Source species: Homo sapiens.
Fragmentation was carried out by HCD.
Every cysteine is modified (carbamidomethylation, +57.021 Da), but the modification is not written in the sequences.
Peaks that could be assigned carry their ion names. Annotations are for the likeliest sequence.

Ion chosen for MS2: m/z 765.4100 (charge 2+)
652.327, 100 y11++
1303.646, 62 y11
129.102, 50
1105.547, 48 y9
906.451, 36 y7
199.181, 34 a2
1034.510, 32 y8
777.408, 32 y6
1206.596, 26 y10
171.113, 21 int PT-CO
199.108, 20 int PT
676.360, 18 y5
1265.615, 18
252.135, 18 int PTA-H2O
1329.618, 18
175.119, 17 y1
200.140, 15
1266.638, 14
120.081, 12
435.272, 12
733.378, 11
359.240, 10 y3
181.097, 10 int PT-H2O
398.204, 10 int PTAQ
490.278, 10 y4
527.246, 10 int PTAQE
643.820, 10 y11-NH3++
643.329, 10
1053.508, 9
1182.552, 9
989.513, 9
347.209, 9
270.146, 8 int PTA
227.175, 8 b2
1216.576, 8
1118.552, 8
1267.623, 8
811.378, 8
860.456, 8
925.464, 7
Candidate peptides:
* IIPTAQETWMALR, almost certain
PTMs: none
Chemical formula: C69H112N18O19S
Monoisotopic mass: 1528.8072 Da
Error: -1.1 ppm
Protein: Carboxypeptidase A5 (CPA5, Q8WXQ8)
Position in protein: 413-425
Taxon: Homo sapiens
Measured neutral mass: 1528.805 Da